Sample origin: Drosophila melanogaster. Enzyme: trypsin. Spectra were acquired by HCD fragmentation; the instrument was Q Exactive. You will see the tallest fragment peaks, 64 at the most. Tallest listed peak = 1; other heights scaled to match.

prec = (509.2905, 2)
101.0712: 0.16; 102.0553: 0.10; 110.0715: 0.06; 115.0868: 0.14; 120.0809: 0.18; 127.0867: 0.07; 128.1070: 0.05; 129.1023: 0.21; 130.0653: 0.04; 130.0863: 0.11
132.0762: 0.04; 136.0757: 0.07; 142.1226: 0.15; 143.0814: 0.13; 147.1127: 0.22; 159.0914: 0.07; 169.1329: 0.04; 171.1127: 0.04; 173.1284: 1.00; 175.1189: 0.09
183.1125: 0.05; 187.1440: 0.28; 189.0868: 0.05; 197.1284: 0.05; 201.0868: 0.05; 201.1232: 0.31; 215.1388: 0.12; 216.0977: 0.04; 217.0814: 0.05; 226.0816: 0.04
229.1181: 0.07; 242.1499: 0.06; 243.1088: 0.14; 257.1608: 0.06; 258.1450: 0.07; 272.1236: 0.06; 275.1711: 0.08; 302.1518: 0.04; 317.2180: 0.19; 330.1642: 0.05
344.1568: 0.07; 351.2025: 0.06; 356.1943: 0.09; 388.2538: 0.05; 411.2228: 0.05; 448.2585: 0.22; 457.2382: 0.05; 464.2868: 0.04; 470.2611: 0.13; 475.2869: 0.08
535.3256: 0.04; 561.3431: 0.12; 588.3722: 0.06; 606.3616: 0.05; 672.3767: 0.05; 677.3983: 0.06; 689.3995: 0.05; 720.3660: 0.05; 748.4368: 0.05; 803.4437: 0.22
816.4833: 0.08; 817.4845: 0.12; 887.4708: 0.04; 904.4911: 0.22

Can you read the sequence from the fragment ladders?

Precursor record: m/z 509.2905 | charge 2+ | neutral mass 1016.566 Da.

y ions read from the C-terminal end; the starting point is water plus a proton (19.018):
y1 147.1127: +128.0949 = K
y3 317.2180: +170.1053 = a gap consistent with A + V, or G + L/I
y4 448.2585: +131.0405 = M
y5 561.3431: +113.0846 = L/I
y6 689.3995: +128.0564 = Q
y7 803.4437: +114.0442 = N
y8 904.4911: +101.0474 = T
The whole peptide (MH+) lies 113.08 above the last y ion, matching L/I

b series read N-terminus first; origin at a proton (1.007):
b2 215.1388: +214.1315 = a gap consistent with L/I + T
b4 457.2382: +242.0994 = a gap consistent with N + Q

Result: LTNQLM[170.1053 Da]K, incomplete where a mass is shown. Any L could be I.

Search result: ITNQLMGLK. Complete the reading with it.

GL weighs 170.106, for the gap of 170.1053.
Its calculated mass is 1016.569 Da, and the precursor gives 1016.566.

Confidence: 99%
Marked peaks:
  147.1127 y1
  317.2180 y3
  448.2585 y4
  561.3431 y5
  689.3995 y6
  803.4437 y7
  904.4911 y8
  215.1388 b2
  457.2382 b4
  129.1023 y1-H2O
  130.0863 y1-NH3
  672.3767 y6-NH3
  887.4708 y8-NH3
  197.1284 b2-H2O
  187.1440 a2
  302.1518 LMG internal
  344.1568 TNQ internal
  356.1943 NQL internal
  101.0712 Imm-Q